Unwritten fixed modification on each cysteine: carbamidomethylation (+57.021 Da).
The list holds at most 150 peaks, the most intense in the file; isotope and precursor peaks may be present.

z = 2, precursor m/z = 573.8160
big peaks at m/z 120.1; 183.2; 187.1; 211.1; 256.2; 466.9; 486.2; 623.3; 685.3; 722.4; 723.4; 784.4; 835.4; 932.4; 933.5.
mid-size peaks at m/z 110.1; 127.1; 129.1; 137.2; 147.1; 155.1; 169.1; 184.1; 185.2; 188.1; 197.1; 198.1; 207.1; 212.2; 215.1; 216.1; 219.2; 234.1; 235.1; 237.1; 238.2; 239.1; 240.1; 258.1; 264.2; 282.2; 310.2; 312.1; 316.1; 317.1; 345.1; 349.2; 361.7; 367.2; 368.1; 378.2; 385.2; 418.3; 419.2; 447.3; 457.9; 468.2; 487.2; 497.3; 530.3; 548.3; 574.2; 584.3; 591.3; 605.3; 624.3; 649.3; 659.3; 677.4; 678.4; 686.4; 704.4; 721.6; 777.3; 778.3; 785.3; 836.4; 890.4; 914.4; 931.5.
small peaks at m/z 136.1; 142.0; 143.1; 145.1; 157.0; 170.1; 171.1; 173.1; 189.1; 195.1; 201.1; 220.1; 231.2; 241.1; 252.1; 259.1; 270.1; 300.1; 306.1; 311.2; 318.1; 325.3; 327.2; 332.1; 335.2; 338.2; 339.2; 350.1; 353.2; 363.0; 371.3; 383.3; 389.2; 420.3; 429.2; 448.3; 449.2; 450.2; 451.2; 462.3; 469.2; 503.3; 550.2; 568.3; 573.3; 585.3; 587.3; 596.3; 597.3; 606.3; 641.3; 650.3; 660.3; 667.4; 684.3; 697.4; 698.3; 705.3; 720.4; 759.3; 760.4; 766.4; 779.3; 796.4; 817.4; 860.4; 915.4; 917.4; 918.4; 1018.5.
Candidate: DVPIVHTETK(+8.01)
Confidence in the match: 99%
Close rivals: n/a
Calculated monoisotopic mass: 1145.6172 Da
Precursor error: +0.2 ppm
Intensity explained: 41%
Protein: Protein 4.1 (EPB41, P11171)
Protein positions: 754-763
Order taken from the database: D1-V2
Annotation: 155.1 y1, 256.2 y2, 385.2 y3, 486.2 y4, 623.3 y5, 722.4 y6, 835.4 y7, 418.3 y7++, 932.4 y8, 466.9 y8++, 215.1 b2, 312.1 b3, 137.2 y1-H2O, 239.1 y2-NH3, 367.2 y3-H2O, 605.3 y5-H2O, 704.4 y6-H2O, 817.4 y7-H2O, 197.1 b2-H2O, 187.1 a2, 110.1 imm H, 487.2 y4 isotope, 624.3 y5 isotope, 723.4 y6 isotope, 836.4 y7 isotope, 933.5 y8 isotope

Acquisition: Species: Homo sapiens. Acquisition was done on Orbitrap Fusion. Expect fragment mass errors of up to 0.5 m/z.